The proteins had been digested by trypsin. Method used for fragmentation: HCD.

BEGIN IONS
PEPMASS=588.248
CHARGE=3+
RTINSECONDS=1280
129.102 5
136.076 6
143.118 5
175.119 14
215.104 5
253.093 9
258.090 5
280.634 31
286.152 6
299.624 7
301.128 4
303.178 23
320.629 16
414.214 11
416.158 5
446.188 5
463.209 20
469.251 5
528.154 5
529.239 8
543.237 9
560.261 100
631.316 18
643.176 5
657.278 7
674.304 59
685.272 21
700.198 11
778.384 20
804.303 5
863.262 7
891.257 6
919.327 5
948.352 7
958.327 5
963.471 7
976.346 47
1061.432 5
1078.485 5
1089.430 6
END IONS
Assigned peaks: 175.119 is y1 +R, 303.178 is y2 +Q, 463.209 is y3 +C[Carbamidomethyl], 560.261 is y4 +P, 280.634 is y4++, 674.304 is y5 +N, 414.214 is b3 +IYH, 529.239 is b4 +D, 804.303 is b6 +C[Carbamidomethyl]D, 919.327 is b7 +D, 976.346 is b8 +G, 1089.430 is b9 +I, 286.152 is y2-NH3, 543.237 is y4-NH3, 657.278 is y5-NH3, 948.352 is a8, 1061.432 is a9, 253.093 is internal HD, 258.090 is internal PC[Carbamidomethyl], 301.128 is internal YH, 416.158 is internal YHD, 528.154 is internal HDC[Carbamidomethyl]D, 136.076 is Y immonium
Peptide candidates: {"IYHDC[Carbamidomethyl]DDGINPC[Carbamidomethyl]QR": "near certain"}
Mods: carbamidomethylation on C5 and carbamidomethylation on C12 | Intensity explained: 72% | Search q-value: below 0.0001 | Order not shown by the fragments: I1-H3, C5-D6